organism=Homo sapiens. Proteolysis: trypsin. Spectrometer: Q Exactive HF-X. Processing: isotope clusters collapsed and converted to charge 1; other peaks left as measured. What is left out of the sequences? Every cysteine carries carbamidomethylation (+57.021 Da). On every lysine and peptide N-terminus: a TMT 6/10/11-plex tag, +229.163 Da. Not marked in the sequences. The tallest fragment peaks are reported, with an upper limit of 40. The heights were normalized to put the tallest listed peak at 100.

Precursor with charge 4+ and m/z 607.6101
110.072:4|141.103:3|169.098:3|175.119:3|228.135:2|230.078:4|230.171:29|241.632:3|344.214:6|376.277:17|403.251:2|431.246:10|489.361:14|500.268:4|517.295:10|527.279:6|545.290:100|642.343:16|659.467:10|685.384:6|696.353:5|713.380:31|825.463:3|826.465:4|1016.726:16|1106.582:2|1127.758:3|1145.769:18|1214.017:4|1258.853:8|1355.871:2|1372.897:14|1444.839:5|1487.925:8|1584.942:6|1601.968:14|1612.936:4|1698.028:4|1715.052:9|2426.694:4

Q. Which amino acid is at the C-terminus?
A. It is lysine (K).

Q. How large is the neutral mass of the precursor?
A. In daltons, 2426.411, from (m/z − 1.00728) × 4.

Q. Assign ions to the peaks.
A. 141.103 is internal PA-CO; 169.098 is internal PA; 228.135 is internal LN; 230.078 is internal ND; 230.171 is whole tag; 344.214 is b1; 376.277 is y1; 403.251 is a2; 431.246 is b2; 489.361 is y2; 517.295 is a3; 527.279 is b3-H2O; 545.290 is b3; 642.343 is b4; 659.467 is y4; 685.384 is a5; 696.353 is b5-NH3; 713.380 is b5; 826.465 is b6; 1016.726 is y5; 1127.758 is y6-H2O; 1145.769 is y6; 1258.853 is y7; 1355.871 is y8-NH3; 1372.897 is y8; 1487.925 is y9; 1584.942 is y10-NH3; 1601.968 is y10; 1698.028 is y11-NH3; 1715.052 is y11

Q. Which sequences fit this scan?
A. NSNPALNDNLEKGLLK (confidence 0.99)

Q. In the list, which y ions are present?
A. y1, y2, y4, y5, y6, y7, y8, y9, y10 and y11.

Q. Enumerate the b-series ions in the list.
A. b1, b2, b3, b4, b5 and b6.